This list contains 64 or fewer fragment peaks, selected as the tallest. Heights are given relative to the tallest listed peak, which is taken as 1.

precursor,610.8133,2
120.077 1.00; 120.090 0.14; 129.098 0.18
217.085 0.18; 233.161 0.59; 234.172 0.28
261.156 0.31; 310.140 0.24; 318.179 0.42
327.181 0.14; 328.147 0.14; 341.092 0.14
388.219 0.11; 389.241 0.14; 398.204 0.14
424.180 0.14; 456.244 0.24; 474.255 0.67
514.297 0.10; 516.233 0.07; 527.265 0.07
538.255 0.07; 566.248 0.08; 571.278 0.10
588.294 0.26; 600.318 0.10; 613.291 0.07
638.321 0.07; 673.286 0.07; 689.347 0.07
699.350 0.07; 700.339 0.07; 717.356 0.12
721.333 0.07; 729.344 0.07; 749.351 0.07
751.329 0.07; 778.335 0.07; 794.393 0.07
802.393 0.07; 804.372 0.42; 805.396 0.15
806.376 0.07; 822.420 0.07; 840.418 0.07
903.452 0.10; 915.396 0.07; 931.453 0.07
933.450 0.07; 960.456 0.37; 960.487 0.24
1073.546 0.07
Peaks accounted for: 474.26: y4 | 233.16: a2 | 318.18: b3 | 804.37: y7 | 960.46: y9 | 261.16: b2 | 588.29: y5 | 310.14: internal PTE-H2O | 456.24: y4-H2O | 328.15: internal PTE | 571.28: y5-NH3 | 903.45: y8 | 729.34: b7-H2O | 1073.55: y10
Proposed sequence: FLGVSENPTEK
Match confidence: confident, 99%
Calculated monoisotopic mass: 1219.6085 Da | Precursor error: +2.9 ppm | Explained intensity: 45% | Precursor neutral mass: 1219.612 Da | Residues whose order the peaks leave open: S5-E6, P8-K11

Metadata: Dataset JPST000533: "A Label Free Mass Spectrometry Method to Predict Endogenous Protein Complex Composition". The sample was obtained from Arabidopsis thaliana. For digestion, trypsin was used.